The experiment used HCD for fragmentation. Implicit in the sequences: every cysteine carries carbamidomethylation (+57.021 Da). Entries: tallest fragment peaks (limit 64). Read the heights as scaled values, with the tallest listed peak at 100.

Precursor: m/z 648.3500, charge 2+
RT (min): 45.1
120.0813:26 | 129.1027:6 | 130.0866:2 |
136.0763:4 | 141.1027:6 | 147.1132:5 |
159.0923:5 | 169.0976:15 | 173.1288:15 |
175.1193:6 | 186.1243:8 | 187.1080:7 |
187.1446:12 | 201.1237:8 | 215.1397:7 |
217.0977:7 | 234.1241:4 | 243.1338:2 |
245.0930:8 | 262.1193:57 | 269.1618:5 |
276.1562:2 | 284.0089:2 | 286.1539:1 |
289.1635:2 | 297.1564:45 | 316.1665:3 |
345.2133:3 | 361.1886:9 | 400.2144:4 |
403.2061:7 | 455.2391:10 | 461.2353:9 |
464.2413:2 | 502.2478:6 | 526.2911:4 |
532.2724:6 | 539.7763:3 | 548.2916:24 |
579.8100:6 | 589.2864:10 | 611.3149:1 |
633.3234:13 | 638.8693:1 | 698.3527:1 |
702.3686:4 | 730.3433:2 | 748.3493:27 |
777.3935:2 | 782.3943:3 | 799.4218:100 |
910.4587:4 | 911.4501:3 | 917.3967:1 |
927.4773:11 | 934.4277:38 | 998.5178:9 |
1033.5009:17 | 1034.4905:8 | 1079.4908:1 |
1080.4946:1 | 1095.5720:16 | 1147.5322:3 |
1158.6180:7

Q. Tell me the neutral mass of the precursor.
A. It is 1294.685 Da, since (m/z − 1.00728) × 2 gives that value.

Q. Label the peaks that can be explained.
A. 175.1193 [y1]; 289.1635 [y2]; 403.2061 [y3]; 589.2864 [y4]; 702.3686 [y5]; 799.4218 [y6]; 400.2144 [y6²⁺]; 927.4773 [y7]; 464.2413 [y7²⁺]; 998.5178 [y8]; 1095.5720 [y9]; 548.2916 [y9²⁺]; 201.1237 [b2]; 782.3943 [y6-NH3]; 910.4587 [y7-NH3]; 539.7763 [y9-NH3²⁺]; 173.1288 [a2]; 297.1564 [internal-PAQ]; 159.0923 [Imm-W]

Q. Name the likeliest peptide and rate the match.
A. SLPAQPLWNNR
Conf.: high, 99%
Could also be: none

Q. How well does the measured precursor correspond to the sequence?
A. The mass error is +5.6 ppm, as the calculated m/z is 648.3464.

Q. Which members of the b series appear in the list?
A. b2.

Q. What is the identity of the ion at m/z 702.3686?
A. The peak at m/z 702.3686 is y5: the last 5 residues (LWNNR), charge 1+.